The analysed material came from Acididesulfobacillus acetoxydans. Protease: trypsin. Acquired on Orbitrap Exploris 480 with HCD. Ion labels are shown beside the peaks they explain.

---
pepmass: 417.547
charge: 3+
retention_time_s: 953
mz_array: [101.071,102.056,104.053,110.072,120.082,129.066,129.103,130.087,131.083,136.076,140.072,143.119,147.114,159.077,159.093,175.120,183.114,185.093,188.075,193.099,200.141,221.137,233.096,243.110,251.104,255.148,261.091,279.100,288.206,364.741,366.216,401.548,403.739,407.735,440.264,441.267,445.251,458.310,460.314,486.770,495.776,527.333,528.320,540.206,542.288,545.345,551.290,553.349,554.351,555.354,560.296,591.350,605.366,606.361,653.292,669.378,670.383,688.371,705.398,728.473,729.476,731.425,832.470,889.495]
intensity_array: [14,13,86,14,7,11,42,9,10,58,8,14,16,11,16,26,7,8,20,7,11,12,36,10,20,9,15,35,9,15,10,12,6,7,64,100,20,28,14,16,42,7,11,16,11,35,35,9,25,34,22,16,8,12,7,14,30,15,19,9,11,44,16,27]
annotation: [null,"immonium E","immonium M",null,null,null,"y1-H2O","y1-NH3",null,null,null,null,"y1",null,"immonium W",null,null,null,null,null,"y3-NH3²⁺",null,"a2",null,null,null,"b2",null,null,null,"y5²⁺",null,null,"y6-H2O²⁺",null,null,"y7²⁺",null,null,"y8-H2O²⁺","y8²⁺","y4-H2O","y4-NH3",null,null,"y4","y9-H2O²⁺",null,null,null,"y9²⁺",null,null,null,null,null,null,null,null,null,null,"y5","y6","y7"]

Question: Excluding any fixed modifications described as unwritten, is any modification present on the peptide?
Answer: None.

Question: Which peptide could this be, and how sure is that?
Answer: METGTWERIK [99%]

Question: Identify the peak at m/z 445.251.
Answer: It is y7²⁺ at m/z 445.251: the last 7 residues (GTWERIK), charge 2+.